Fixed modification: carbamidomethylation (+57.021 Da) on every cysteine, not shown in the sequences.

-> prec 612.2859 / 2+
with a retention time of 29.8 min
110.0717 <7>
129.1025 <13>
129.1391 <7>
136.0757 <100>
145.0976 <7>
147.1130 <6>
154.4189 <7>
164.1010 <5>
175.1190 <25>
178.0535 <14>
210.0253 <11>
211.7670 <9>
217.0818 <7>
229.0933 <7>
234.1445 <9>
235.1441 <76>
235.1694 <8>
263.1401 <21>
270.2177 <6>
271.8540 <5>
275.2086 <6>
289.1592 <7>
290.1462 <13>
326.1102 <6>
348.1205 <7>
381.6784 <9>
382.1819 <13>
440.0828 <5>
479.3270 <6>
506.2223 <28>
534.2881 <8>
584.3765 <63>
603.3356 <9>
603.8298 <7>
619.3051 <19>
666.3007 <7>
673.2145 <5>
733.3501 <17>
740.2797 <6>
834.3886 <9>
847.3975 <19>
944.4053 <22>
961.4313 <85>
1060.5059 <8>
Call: YVNNNISEDR
Confidence in the match: firm
Modified residues: none
Formula: C50H78N16O20
Theoretical neutral mass: 1222.5578 Da
Share of listed intensity explained: 61%
Bond coverage: 8 of 9
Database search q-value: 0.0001
Peak labels:
175.1190  y1
290.1462  y2
506.2223  y4
619.3051  y5
733.3501  y6
847.3975  y7
961.4313  y8
1060.5059  y9
263.1401  b2
944.4053  y8-NH3
235.1441  a2
217.0818  SE internal
229.0933  NN internal
136.0757  imm. Y

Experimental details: The proteins underwent trypsin digestion. Run on Q Exactive, fragmented with HCD.